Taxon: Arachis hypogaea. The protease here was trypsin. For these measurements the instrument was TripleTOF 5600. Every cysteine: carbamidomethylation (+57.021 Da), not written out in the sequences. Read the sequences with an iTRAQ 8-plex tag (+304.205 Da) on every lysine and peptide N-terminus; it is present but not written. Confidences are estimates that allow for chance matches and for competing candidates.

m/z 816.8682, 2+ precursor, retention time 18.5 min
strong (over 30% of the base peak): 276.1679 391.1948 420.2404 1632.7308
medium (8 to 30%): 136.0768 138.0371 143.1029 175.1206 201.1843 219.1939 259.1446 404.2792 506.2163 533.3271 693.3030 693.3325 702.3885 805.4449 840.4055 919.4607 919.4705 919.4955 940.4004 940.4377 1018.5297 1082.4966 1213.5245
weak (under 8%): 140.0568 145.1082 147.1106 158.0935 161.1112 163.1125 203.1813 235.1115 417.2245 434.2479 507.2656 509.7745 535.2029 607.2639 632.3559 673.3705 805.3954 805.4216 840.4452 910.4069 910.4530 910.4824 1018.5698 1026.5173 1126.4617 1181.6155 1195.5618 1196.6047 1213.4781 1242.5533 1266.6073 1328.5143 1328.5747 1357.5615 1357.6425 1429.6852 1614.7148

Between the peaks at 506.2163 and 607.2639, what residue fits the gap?
The spacing of 101.0476 matches threonine (T), whose residue mass is 101.0477.

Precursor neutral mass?
First m/z − 1.00728, then × 2: 1631.722 Da.

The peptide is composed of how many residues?
The peptide is 11 residues long.

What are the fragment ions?
276.17 (y2); 1632.73 (precursor); 391.19 (y3); 420.24 (b1); 693.33 (b4); 175.12 (y1); 940.40 (y7); 506.22 (y4); 1213.52 (y10); 259.14 (y2-NH3); 840.41 (b5); 158.09 (y1-NH3); 607.26 (y5); 507.27 (b2); 1357.56 (b9); 1126.46 (y9); 1242.55 (b8)

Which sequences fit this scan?
DSADFWTN(+0.98)DTR
Estimated probability: 99%
Lower-ranked matches: -

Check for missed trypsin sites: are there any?
Count: 0.

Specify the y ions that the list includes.
y1, y2, y3, y4, y5, y7, y9 and y10.